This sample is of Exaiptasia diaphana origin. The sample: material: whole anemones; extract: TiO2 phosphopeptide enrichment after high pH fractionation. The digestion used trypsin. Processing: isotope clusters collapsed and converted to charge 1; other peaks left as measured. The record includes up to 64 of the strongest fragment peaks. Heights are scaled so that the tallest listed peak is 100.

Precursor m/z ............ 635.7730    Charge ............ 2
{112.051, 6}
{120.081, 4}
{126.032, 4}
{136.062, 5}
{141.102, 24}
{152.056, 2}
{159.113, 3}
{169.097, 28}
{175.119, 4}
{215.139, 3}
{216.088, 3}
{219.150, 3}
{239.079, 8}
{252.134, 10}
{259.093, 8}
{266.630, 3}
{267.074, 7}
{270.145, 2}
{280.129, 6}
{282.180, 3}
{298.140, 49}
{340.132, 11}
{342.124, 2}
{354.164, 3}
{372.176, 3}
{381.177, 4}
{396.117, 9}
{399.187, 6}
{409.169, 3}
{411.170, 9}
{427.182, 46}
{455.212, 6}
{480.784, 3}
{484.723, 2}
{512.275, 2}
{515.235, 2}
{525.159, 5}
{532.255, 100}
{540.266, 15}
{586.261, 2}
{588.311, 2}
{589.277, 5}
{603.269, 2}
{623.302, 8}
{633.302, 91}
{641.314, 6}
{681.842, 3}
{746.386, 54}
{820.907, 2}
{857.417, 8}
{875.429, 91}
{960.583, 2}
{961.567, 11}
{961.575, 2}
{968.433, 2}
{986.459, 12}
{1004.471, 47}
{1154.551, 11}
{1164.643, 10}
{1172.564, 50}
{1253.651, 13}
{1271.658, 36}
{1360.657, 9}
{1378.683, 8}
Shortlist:
1. S(ph)VEELTPMER, 99%
Modifications: phosphorylation on S1
Elemental formula: C49H84N13O22PS
Monoisotopic mass: 1269.5312 Da
Precursor error: +0.2 ppm
Matched intensity: 66%
Bonds covered: 6 of 9
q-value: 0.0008
Source protein: Uncharacterized protein (A0A913XP83)
Residues: 1296-1305
Fragment annotation: [(169.097, "b2-H3PO4"), (175.119, "y1"), (215.139, "int LT"), (239.079, "a2"), (259.093, "int EE"), (267.074, "b2"), (298.140, "b3-H3PO4"), (354.164, "int EEL-H2O"), (372.176, "int EEL"), (396.117, "b3"), (427.182, "b4-H3PO4"), (525.159, "b4"), (532.255, "y4"), (540.266, "b5-H3PO4"), (633.302, "y5"), (641.314, "b6-H3PO4"), (746.386, "y6"), (857.417, "y7-H2O"), (875.429, "y7"), (986.459, "y8-H2O"), (1004.471, "y8")]